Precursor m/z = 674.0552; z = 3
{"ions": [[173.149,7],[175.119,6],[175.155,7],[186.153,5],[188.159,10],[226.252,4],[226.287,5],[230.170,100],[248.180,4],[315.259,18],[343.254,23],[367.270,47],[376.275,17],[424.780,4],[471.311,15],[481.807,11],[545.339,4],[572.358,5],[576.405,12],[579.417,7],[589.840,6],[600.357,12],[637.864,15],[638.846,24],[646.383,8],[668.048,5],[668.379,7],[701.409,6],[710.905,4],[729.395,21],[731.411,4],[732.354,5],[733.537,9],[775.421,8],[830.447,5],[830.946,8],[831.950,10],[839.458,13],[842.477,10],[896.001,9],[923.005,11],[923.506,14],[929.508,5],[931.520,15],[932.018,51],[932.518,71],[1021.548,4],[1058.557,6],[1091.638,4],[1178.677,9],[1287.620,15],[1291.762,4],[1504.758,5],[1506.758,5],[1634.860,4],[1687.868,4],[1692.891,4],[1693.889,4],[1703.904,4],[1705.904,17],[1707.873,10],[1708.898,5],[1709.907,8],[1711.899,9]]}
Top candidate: (tmt)-LQEELSENDK(tmt)K(tmt) [secure, 99%]
Mods: a TMT 6/10/11-plex tag on the N-terminus, a TMT 6/10/11-plex tag on K10 and a TMT 6/10/11-plex tag on K11
Formula: C79[13C]12H153N18[15N]3O29
Calculated monoisotopic mass: 2019.1457 Da
Precursor error: -0.9 ppm
Explained intensity: 52%
Bonds covered: 10 of 10
Protein match: Structural maintenance of chromosomes protein 2 (SMC2, O95347)
Measured neutral mass: 2019.144 Da
Fragment annotation: 230.170: tag ion, 315.259: a1, 343.254: b1, 367.270: y2²⁺, 376.275: y1, 424.780: y3²⁺, 471.311: b2, 481.807: y4²⁺, 572.358: a3, 589.840: y6²⁺, 600.357: b3, 637.864: y7-NH3²⁺, 646.383: y7²⁺, 668.048: precursor-H2O³⁺, 668.379: precursor-NH3³⁺, 710.905: y8²⁺, 729.395: b4, 733.537: y2, 775.421: y9²⁺, 830.447: y10-H2O²⁺, 830.946: y10-NH3²⁺, 839.458: y10²⁺, 842.477: b5, 929.508: b6, 1058.557: b7, 1091.638: y5, 1178.677: y6, 1287.620: b9, 1291.762: y7

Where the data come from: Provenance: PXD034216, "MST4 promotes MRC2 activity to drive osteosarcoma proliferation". In terms of species, the sample is from Homo sapiens. The sample: strain: SaOS-2; material: osteosarcoma cells; tmt mix: MST4 overexpression and empty vector control, three replicates each. Enzyme: trypsin. The fragmentation method was HCD, and the measurements were made on Orbitrap Fusion.